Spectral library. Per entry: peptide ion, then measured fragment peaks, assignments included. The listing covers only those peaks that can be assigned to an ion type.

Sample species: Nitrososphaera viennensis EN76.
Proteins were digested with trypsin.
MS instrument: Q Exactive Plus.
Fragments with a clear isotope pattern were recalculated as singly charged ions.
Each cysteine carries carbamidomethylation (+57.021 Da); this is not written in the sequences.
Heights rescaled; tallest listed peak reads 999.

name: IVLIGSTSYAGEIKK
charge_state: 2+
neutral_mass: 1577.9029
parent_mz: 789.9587
mz: [129.1025,147.1129,185.1650,199.1803,213.1598,227.1751,275.2076,284.1966,326.2439,383.2669,388.2920,570.7957,574.3552,627.3412,645.3943,683.8788,895.4899,996.5363,1083.5582,1122.5673,1140.5925,1253.6700,1366.7651]
I: [194,13,423,197,999,85,38,12,650,35,21,23,36,29,33,45,58,77,117,19,948,389,148]
ann: ["y1-H2O+","y1+","a2+","int(LI-CO)","b2+","int(LI)","y2+","int(LIG)","b3+","int(VLIG)","y3+","y11++","y5+","y12++","y6+","y13++","y8+","y9+","y10+","y11-H2O+","y11+","y12+","y13+"]
Reliability: 99%

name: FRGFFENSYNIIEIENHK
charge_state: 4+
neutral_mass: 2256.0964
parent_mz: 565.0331
mz: [200.1394,202.0822,214.1225,228.1347,243.1342,278.1143,284.1716,365.1457,398.2136,480.2733,508.2682,527.2546,627.3395,637.3273,640.3373,655.3349,751.3699,769.3849,784.3782,882.4696,1109.5831]
I: [262,67,64,74,81,386,83,133,220,342,678,227,984,138,185,835,232,999,531,959,87]
ann: ["int(NI-CO)","int(NS)","y5+++","int(NI)","int(IE)","int(YN)","y2+","int(NSY)","y3+","a4+","b4+","y4+","a5+","b5-H2O+","y5+","b5+","y6-H2O+","y6+","b6+","y7+","y9+"]
Reliability: 99%

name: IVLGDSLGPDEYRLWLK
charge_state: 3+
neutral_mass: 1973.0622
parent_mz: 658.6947
mz: [143.1175,147.1128,159.0916,171.1129,173.1283,185.1649,201.1235,213.1597,242.1860,260.0881,260.1973,286.1400,373.1712,610.3295,715.4621,878.5270,1007.5684,1219.6451,1276.6691,1389.7522,1476.7861,1648.8406,1761.9193]
I: [24,104,51,56,35,999,33,493,12,85,119,51,49,20,13,52,27,281,710,30,125,223,334]
ann: ["int(LG-CO)","y1+","Imm-W","int(LG)","int(SL-CO)","a2+","int(SL)","b2+","y2-H2O+","int(GDS)","y2+","int(LGD)","int(LGDS)","y9++","y5+","y6+","y7+","y9+","y10+","y11+","y12+","y14+","y15+"]
Reliability: 99%

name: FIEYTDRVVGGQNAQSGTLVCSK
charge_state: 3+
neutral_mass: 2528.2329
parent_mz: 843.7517
mz: [186.0872,233.1647,234.1450,261.1609,390.2001,394.1748,493.2443,707.3752,764.4010,851.4262,962.4591,979.4890,1024.5162,1070.5272,1123.5780,1126.5269,1135.0397,1237.6130,1365.6772]
I: [35,999,128,299,61,422,165,30,309,359,73,143,44,38,290,46,58,71,66]
ann: ["int(GQ)","a2+","y2+","b2+","b3+","y3+","y4+","y6+","y7+","y8+","b18++","y9+","b8+","y20++","b9+","y21-NH3++","y21++","b11+","b12+"]
Reliability: 99%